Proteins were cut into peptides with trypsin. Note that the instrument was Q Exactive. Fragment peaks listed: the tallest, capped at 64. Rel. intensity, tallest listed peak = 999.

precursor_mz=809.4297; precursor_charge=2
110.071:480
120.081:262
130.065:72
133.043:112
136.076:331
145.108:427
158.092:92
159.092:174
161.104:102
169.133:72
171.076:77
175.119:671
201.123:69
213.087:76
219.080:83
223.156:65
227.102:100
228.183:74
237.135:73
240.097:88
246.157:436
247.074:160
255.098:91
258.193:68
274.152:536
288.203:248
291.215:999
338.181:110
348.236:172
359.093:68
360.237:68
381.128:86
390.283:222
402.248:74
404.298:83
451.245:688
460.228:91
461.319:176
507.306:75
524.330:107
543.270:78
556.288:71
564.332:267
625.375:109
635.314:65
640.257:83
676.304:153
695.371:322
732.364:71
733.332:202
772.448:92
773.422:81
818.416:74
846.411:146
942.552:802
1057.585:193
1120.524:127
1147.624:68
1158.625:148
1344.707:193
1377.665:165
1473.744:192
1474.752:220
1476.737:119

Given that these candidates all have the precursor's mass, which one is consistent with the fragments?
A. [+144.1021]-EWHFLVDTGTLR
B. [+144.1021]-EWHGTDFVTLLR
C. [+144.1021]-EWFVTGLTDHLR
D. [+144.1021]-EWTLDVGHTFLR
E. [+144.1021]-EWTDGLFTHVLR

The answer is E. Match counts for b and y ions: 6 for A, 6 for B, 6 for C, 7 for D and 14 for E.

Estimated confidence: high, 99%
Matched peaks: 110.071 = immonium H, 120.081 = immonium F, 145.108 = tag ion, 158.092 = y1-NH3, 159.092 = immonium W, 175.119 = y1, 237.135 = internal-HV, 246.157 = a1, 274.152 = b1, 288.203 = y2, 338.181 = internal-THV, 460.228 = b2, 507.306 = y4-NH3, 524.330 = y4, 543.270 = b3-H2O, 625.375 = y5, 676.304 = b4, 733.332 = b5, 772.448 = y6, 818.416 = a6, 846.411 = b6, 942.552 = y8, 1057.585 = y9, 1158.625 = y10, 1344.707 = y11